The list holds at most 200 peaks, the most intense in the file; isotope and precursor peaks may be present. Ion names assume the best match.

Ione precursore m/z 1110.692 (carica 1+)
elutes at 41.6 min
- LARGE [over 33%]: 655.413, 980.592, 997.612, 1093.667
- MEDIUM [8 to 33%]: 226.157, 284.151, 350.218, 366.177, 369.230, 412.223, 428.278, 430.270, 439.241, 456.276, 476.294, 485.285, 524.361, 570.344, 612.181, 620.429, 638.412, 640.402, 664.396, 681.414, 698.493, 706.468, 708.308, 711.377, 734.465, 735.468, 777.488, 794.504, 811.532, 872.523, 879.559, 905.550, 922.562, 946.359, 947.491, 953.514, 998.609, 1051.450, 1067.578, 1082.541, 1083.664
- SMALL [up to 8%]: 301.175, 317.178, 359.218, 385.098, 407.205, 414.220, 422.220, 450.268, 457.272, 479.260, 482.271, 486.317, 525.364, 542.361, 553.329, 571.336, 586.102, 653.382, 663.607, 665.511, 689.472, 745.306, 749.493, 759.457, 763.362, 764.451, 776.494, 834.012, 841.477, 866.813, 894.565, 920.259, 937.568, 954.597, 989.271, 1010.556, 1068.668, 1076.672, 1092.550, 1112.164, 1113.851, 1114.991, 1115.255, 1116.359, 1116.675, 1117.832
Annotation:
317.178: y(3) +QGL
430.270: y(4) +I
655.413: y(6) +PK
841.477: y(7) +W
954.597: y(8) +L
456.276: b(3) +RLW
553.329: b(4) +P
681.414: b(5) +K
794.504: b(6) +I
922.562: b(7) +Q
638.412: y(6)-NH3
937.568: y(8)-NH3
664.396: b(5)-NH3
776.494: b(6)-H2O
777.488: b(6)-NH3
905.550: b(7)-NH3
428.278: a(3)
894.565: a(7)
1093.667: precursor-NH3
457.272: b(3)+i
First choice: RLWPKIQGL
How sure: 0.99
PTMs: none
Formula: C53H87N15O11
Bonds covered: 7 of 8
Neutral mass: 1109.685 Da

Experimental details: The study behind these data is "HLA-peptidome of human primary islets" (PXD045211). Sample origin: Homo sapiens. The sample: material: pancreatic islets; clinical group: non-diabetic donor; treatment: none (untreated); extract: HLA class I-bound peptides (W6/32 immunoprecipitation). Undigested sample; no protease applied. What were the spectra measured on? timsTOF SCP.